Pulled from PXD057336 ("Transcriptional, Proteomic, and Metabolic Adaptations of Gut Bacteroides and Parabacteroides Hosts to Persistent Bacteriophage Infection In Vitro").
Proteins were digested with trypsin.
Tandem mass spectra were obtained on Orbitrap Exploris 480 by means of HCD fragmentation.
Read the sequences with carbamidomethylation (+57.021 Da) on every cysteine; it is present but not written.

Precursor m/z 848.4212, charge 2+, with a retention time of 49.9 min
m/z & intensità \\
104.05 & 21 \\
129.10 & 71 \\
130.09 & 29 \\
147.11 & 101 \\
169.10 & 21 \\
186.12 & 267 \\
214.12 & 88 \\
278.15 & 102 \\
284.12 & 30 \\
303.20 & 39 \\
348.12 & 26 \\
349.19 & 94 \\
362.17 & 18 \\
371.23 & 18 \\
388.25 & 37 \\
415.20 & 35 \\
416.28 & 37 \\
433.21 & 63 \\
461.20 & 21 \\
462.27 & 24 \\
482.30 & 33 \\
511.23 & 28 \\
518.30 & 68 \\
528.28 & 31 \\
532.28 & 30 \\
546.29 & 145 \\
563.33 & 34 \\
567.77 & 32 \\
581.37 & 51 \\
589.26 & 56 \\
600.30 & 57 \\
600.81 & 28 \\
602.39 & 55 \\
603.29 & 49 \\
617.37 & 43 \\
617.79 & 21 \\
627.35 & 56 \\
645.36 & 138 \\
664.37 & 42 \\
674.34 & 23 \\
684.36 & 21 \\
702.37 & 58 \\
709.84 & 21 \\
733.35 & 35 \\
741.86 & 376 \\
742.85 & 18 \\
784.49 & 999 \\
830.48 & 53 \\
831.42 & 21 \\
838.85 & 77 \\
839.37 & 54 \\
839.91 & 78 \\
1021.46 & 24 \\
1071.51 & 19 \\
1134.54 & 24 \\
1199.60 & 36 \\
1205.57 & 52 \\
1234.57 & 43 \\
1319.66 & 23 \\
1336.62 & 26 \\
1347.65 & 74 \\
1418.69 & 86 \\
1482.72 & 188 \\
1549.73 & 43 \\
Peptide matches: {"NVPADSRTETYIAMK": 0.99}
Calculated monoisotopic mass: 1694.8298 Da; Error: -1.1 ppm; Intensity explained: 41%; Species: Bacteroides intestinalis
Labelled peaks:
* 741.86 = y13++
* 186.12 = a2
* 1482.72 = y13
* 278.15 = y2
* 147.11 = y1
* 349.19 = y3
* 214.12 = b2
* 1418.69 = b13
* 839.91 = precursor-NH3++
* 1347.65 = b12
* 129.10 = y1-H2O
* 1549.73 = b14
* 1234.57 = b11
* 1199.60 = y10
* 733.35 = y13-NH3++
* 284.12 = internal PAD
* 130.09 = y1-NH3
* 462.27 = y4
* 1319.66 = a12
* 104.05 = immonium M
* 709.84 = b13++
* 617.79 = b11++
* 169.10 = internal PA
* 1071.51 = b10
* 362.17 = b7-NH3++